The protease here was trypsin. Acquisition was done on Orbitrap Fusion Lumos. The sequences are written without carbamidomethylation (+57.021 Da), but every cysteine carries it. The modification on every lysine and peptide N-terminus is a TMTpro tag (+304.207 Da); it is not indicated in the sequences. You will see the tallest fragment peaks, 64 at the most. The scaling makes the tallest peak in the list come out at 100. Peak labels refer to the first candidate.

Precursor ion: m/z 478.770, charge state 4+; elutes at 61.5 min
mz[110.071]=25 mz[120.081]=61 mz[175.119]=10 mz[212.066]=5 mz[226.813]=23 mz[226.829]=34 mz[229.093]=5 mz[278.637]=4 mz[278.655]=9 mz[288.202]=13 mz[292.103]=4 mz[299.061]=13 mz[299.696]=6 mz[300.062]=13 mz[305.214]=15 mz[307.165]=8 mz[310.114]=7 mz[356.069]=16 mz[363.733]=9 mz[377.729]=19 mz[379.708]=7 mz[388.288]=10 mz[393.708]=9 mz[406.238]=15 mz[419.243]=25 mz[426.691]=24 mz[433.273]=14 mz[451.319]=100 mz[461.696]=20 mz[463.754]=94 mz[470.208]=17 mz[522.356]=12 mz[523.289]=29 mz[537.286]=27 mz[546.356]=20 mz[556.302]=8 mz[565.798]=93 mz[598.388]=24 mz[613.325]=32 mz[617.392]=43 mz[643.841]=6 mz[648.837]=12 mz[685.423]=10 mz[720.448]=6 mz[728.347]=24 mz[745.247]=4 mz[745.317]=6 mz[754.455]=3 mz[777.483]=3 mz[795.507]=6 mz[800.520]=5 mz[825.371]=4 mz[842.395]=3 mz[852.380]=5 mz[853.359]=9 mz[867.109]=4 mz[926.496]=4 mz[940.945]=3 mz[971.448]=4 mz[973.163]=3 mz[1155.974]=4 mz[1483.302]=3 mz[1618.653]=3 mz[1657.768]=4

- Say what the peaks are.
  451.319  y_1 +K
598.388  y_2 +F
299.696  y_2 2+
685.423  y_3 +S
433.273  b_1 +Q
546.356  b_2 +L
617.392  b_3 +A
754.455  b_4 +H
377.729  b_4 2+
406.238  b_5 2+ +G
926.496  b_6 +D
463.754  b_6 2+
537.286  b_7 2+ +F
565.798  b_8 2+ +G
648.837  b_10-H2O 2+
310.114  internal HGD
110.071  immonium H
120.081  immonium F
305.214  whole tag

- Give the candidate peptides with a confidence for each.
  QLAHGDFGPSFK - 99%

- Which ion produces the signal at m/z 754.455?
  The ion at m/z 754.455 is b_4, corresponding to the first 4 residues (QLAH), charge 1+.

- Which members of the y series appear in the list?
  y1, y2 and y3.

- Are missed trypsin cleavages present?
  It has none.

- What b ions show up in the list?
  b1, b2, b3, b4, b5, b6, b7 and b8.